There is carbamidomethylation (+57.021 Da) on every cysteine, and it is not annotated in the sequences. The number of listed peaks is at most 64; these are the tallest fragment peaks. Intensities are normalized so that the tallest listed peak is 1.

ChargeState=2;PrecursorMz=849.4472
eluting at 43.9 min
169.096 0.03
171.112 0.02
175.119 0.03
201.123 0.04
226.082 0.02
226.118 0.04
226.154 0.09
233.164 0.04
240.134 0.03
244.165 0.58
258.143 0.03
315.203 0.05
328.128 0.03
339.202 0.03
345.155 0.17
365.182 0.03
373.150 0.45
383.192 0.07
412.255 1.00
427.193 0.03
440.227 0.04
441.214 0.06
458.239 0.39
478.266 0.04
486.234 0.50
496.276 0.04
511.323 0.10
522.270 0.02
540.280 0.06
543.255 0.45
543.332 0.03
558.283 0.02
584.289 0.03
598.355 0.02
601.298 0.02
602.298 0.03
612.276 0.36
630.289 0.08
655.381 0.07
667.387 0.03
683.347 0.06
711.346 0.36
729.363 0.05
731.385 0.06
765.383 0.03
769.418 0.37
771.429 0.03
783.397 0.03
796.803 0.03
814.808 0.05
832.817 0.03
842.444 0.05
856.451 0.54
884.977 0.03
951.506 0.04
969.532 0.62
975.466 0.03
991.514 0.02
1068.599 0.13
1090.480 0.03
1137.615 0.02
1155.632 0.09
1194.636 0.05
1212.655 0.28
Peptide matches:
1. [Gln->pyro-Glu]-QNFIGSVLSGGGSVPAPK	firm
PTMs: cyclisation to pyroglutamate on the N-terminus
Elemental formula: C76H120N20O24
Monoisotopic mass: 1696.8784 Da
Error: +0.8 ppm
Intensity explained: 85%
Observed mass: 1696.880 Da
Residues whose order the peaks leave open: Q1-N2, P17-K18
Marked peaks: 244.165 -> y2, 315.203 -> y3, 412.255 -> y4, 511.323 -> y5, 598.355 -> y6, 655.381 -> y7, 769.418 -> y9, 856.451 -> y10, 969.532 -> y11, 1068.599 -> y12, 1155.632 -> y13, 1212.655 -> y14, 226.082 -> b2, 373.150 -> b3, 486.234 -> b4, 543.255 -> b5, 630.289 -> b6, 842.444 -> b8, 226.154 -> y2-H2O, 1137.615 -> y13-H2O, 1194.636 -> y14-H2O, 612.276 -> b6-H2O, 711.346 -> b7-H2O, 345.155 -> a3, 458.239 -> a4, 169.096 -> PA internal, 171.112 -> IG internal, 201.123 -> LS internal, 240.134 -> IGS-H2O internal, 258.143 -> IGS internal

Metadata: Sample species: Nicotiana benthamiana. Experimental condition: material: leaf. Digestion of the proteins employed trypsin. Tandem mass spectra were obtained on Q Exactive by means of HCD fragmentation.